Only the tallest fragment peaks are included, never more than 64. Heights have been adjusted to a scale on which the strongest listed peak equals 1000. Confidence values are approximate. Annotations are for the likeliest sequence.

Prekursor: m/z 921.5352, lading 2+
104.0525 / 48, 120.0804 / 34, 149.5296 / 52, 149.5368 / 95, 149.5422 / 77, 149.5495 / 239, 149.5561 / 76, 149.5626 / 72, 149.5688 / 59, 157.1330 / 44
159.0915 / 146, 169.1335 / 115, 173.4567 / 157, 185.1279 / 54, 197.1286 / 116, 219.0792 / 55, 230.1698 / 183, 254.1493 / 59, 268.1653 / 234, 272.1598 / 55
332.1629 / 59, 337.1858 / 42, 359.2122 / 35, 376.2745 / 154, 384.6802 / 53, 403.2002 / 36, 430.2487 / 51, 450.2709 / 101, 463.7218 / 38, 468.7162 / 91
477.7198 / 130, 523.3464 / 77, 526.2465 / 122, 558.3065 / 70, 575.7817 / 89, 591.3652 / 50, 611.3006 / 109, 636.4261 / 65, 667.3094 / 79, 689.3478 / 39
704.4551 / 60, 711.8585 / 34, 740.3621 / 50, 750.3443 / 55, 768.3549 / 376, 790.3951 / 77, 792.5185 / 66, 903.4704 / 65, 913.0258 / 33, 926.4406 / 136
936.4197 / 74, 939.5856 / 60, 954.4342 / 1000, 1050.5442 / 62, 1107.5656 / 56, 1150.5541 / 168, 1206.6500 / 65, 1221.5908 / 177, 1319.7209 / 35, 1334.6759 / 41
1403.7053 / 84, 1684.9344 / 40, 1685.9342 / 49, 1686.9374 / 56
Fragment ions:
mz,ion
104.05,imm M
120.08,imm F
230.17,cleaved tag
359.21,b1+
376.27,y1+
430.25,b2+
523.35,y2+
558.31,b3+
636.43,y3+
689.35,b4+
790.40,b5+
792.52,y5+
903.47,b6+
913.03,prec-NH3++
939.59,y6+
1050.54,b7+
1107.57,b8+
1319.72,b10+
Call: [TMT6plex]-EAQMTIFGVLFK[TMT6plex] - firm, 99%
Modifications: a TMT 6/10/11-plex tag on the N-terminus and a TMT 6/10/11-plex tag on K12; Molecular formula: C81[13C]8H142N16[15N]2O21S; Calculated monoisotopic mass: 1841.0527 Da; Bond coverage: 11 of 11; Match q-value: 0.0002

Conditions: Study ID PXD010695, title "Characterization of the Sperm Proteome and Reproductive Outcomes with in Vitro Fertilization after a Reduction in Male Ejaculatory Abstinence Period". The specimen is from Homo sapiens. Conditions of this sample: material: sperm from semen; clinical group: normal. Digestion: trypsin. How were the spectra acquired? On Orbitrap Fusion, using HCD.